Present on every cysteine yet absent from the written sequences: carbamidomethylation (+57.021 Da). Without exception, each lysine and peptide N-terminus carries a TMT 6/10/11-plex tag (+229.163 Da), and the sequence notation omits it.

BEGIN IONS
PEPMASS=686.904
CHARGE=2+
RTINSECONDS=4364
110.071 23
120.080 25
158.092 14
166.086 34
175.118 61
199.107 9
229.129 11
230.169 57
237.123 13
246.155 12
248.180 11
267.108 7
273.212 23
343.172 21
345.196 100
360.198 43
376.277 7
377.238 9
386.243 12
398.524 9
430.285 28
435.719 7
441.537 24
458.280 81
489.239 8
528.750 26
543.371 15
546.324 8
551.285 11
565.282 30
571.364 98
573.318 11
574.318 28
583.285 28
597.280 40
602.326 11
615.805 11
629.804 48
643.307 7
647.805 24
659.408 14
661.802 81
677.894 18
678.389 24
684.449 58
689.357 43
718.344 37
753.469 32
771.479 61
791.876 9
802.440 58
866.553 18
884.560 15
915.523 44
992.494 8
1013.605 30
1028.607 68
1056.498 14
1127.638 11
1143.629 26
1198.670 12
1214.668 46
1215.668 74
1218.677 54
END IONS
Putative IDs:
1) DLIISIENAR | 0.99
Chemical formula: C57[13C]4H106N15[15N]O19
Monoisotopic mass: 1371.7925 Da
Intensity explained: 55%
Bonds covered: 9 of 9
Observed mass: 1371.793 Da
Peak assignments:
m/z 175.12: y1+
m/z 246.16: y2+
m/z 360.20: y3+
m/z 489.24: y4+
m/z 602.33: y5+
m/z 689.36: y6+
m/z 802.44: y7+
m/z 915.52: y8+
m/z 1028.61: y9+
m/z 345.20: b1+
m/z 458.28: b2+
m/z 571.36: b3+
m/z 684.45: b4+
m/z 771.48: b5+
m/z 884.56: b6+
m/z 1013.61: b7+
m/z 1127.64: b8+
m/z 158.09: y1-NH3+
m/z 229.13: y2-NH3+
m/z 343.17: y3-NH3+
m/z 753.47: b5-H2O+
m/z 866.55: b6-H2O+
m/z 430.29: a2+
m/z 543.37: a3+
m/z 677.89: prec-H2O++
m/z 678.39: prec-NH3++
m/z 230.17: whole tag

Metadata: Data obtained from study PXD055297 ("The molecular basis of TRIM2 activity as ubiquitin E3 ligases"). Species in the dataset: Homo sapiens and Mus musculus. Conditions of this sample: method: TMT isobaric labelling, high pH reversed-phase fractionation, nanoLC-MS/MS DDA; fraction: fraction 11. Proteins were cut into peptides with trypsin. Note that fragmentation was by HCD.